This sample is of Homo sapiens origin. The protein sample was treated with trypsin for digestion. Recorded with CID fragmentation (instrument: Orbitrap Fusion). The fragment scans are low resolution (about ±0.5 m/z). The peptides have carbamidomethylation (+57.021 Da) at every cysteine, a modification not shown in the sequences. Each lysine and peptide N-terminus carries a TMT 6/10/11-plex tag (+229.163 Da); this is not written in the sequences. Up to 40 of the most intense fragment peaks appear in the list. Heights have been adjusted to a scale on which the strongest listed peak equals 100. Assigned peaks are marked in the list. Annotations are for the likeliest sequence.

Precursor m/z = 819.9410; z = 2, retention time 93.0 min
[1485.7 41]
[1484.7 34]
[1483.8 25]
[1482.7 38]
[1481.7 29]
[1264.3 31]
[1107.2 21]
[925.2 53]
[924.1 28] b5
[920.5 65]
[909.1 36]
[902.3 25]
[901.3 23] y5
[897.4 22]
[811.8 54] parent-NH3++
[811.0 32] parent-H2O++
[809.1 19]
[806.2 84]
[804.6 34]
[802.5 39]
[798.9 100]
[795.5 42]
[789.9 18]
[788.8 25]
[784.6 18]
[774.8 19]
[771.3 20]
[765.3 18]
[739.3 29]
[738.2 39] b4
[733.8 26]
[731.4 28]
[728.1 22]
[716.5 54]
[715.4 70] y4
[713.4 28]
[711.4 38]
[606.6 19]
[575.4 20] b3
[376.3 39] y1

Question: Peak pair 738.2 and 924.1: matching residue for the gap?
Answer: Observed 185.9, residue mass 186.1, matched to tryptophan (W).

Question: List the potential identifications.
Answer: CGQYWPLEK (confidence 98%)

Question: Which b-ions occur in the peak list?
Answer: b3, b4 and b5.

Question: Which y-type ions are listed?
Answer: y1, y4 and y5.